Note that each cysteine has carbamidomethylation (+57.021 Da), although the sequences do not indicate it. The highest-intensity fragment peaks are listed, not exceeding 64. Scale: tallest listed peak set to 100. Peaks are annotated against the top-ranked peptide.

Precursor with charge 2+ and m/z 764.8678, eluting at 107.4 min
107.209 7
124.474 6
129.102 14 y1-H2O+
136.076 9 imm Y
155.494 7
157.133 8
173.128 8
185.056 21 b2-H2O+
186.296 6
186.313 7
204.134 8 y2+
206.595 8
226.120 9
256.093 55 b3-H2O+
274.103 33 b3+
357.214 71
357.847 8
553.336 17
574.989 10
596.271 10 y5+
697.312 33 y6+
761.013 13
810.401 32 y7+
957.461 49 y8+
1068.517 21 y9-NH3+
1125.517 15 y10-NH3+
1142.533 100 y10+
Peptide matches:
1. DSALGQFLTDNYGK: 99%
Modifications: none | Elemental formula: C67H101N17O24 | Calculated monoisotopic mass: 1527.7205 Da | Precursor error: +0.3 ppm | Share of listed intensity explained: 69% | Backbone bonds with an ion: 7 of 13 | Neutral mass: 1527.721 Da

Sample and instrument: Sample organism: Salmonella enterica subsp. enterica serovar Typhimurium str. 14028S. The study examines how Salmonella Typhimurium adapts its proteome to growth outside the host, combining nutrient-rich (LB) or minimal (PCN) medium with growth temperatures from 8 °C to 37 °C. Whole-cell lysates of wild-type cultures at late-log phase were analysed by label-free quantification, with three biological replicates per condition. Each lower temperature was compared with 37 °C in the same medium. Proteins were digested with trypsin. MS/MS acquired on Q Exactive.